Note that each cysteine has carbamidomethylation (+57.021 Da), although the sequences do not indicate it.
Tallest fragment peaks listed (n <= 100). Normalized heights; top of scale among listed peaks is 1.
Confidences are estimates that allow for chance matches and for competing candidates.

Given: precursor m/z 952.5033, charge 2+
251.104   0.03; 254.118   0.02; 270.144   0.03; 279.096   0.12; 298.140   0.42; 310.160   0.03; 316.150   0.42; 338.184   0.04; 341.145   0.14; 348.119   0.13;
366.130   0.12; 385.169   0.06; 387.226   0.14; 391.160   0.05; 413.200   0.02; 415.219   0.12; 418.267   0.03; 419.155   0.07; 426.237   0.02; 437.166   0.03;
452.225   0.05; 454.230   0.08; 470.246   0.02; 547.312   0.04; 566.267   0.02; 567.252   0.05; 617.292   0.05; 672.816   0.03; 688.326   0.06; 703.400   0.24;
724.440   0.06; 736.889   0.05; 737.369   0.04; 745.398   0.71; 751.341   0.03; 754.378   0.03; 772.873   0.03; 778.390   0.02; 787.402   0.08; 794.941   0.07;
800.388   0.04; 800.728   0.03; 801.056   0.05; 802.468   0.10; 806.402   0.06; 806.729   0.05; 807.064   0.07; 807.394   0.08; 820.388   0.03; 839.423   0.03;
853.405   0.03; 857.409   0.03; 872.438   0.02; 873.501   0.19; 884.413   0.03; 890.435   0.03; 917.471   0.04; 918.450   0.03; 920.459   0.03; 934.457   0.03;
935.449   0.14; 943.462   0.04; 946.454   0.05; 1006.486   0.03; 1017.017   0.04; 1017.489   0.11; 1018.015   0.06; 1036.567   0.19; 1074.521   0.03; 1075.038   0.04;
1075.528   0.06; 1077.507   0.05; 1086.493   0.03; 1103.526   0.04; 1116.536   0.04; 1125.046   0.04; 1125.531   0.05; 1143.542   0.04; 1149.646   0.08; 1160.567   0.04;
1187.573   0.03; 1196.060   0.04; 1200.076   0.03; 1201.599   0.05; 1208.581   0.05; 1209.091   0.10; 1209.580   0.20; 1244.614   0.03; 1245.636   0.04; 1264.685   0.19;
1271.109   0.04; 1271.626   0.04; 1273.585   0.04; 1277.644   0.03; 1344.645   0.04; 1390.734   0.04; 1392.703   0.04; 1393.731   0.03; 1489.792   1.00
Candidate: VSEVPQDLYAVGVEATVK (near certain)
PTMs: none
Calculated mass: 1902.9939 Da
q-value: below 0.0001
Order taken from the database: V1-E3, P5-Q6, G12-V13, A15-K18
Peaks accounted for:
- b3-H2O, 298.14
- b3, 316.15
- int PQD, 341.15
- a4, 387.23
- b4, 415.22
- y4, 418.27
- int EVPQ, 454.23
- y5, 547.31
- int PQDLY, 617.29
- int PQDLYA, 688.33
- y7, 703.40
- y14-NH3²⁺, 736.89
- y14²⁺, 745.40
- y15²⁺, 794.94
- y8, 802.47
- y9, 873.50
- y10, 1036.57
- y11, 1149.65
- b11, 1201.60
- y12, 1264.69
- y14, 1489.79

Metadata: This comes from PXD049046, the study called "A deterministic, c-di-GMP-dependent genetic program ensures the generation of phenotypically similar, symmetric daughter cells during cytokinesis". Sample source (organism): Myxococcus xanthus. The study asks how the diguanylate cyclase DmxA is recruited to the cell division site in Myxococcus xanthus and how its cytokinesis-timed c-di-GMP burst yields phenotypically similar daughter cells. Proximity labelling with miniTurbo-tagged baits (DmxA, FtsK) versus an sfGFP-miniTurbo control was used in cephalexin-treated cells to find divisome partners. The sample: material: cells; treatment: biotin 100 µM and cephalexin 35 µg/ml; time: 4 h; medium: 1% CTT liquid medium; extract: streptavidin enrichment of biotinylated proteins, on-bead tryptic digest. For digestion, trypsin was used. Peptides were fragmented with HCD and the spectra were recorded on Orbitrap Exploris 480.